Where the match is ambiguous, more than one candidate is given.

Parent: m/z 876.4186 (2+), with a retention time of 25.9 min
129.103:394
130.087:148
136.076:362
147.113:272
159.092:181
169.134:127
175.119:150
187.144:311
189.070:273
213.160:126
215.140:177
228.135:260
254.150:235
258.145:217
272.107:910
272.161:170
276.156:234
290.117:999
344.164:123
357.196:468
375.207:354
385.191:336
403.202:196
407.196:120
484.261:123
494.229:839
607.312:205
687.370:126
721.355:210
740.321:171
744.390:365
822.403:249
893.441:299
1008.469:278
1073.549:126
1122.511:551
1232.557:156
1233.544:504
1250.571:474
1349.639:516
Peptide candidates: {"MGTIVQNDATNISMEK": "99%"}
PTMs: none
Chemical formula: C71H122N20O27S2
Intensity explained: 82%
Bonds covered: 14 of 15
Protein's organism: Plasmodium falciparum
Neutral mass: 1750.823 Da
Identified fragments: y1 147.113 | y2 276.156 | y3 407.196 | y4 494.229 | y5 607.312 | y6 721.355 | y7 822.403 | y8 893.441 | y9 1008.469 | y10 1122.511 | y11 1250.571 | y12 1349.639 | b2 189.070 | b3 290.117 | b4 403.202 | y1-H2O 129.103 | y1-NH3 130.087 | y2-H2O 258.145 | y11-H2O 1232.557 | y11-NH3 1233.544 | b3-H2O 272.107 | b4-H2O 385.191 | b5-H2O 484.261 | a4 375.207 | int. TI-CO 187.144 | int. IV 213.160 | int. TI 215.140 | int. VQ 228.135 | int. GTI-H2O 254.150 | int. GTI 272.161

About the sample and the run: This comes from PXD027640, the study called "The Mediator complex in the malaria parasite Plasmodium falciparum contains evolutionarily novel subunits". Species: Plasmodium falciparum 3D7. Experimental condition: strain: 3D7; genotype: PfMed31 HA-tagged; treatment: bait: PfMed31-HA. Proteins were subjected to digestion with trypsin. Measurements were performed with Q Exactive as the instrument.